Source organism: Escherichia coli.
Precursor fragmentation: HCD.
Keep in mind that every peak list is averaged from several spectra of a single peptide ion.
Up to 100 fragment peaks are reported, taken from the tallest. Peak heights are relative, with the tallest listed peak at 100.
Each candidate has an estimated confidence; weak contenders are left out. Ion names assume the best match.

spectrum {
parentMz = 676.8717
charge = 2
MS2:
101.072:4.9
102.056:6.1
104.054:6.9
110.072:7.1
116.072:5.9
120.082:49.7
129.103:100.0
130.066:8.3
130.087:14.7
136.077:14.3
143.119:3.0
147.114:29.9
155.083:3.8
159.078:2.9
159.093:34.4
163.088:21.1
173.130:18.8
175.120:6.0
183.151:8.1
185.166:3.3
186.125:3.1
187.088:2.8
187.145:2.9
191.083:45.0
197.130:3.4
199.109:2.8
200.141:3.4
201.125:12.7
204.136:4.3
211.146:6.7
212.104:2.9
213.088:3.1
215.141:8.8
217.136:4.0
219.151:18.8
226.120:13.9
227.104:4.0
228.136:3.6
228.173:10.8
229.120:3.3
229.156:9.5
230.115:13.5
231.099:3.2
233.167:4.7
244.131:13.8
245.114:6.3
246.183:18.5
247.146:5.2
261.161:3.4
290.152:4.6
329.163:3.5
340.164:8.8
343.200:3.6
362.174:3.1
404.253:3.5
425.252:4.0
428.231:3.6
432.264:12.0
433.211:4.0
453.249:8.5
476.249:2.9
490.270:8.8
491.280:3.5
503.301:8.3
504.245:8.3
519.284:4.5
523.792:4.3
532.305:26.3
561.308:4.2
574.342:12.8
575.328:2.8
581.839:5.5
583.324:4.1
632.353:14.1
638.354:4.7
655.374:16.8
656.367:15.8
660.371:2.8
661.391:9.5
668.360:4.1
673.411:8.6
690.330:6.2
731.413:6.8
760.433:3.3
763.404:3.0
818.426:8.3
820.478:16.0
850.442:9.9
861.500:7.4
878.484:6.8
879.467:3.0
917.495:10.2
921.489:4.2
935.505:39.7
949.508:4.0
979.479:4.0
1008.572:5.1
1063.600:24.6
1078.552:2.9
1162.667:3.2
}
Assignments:
147.114  y1
246.183  y2
432.264  y3
503.301  y4
574.342  y5
673.411  y6
820.478  y7
935.505  y8
1063.600  y9
532.305  y9++
1162.667  y10
581.839  y10++
191.083  b1
290.152  b2
921.489  b8
129.103  y1-H2O
130.087  y1-NH3
228.173  y2-H2O
229.156  y2-NH3
917.495  y8-H2O
523.792  y9-NH3++
163.088  a1
668.360  precursor-NH3++
219.151  int. FV-CO
244.131  int. KD
247.146  int. FV
329.163  int. AAW
343.200  int. VKD
362.174  int. DFV
428.231  int. VAAW
433.211  int. DFVA
490.270  int. VKDF
120.082  Imm-F
159.093  Imm-W
491.280  int. VKDF M+1
Top hit: (carb)-FVKDFVAAWVK
Estimated probability: 0.99
Close rivals: -
PTMs: carbamylation on the N-terminus; Calculated monoisotopic mass: 1351.7289 Da; Share of listed intensity explained: 59%; Backbone bonds with an ion: 10 of 10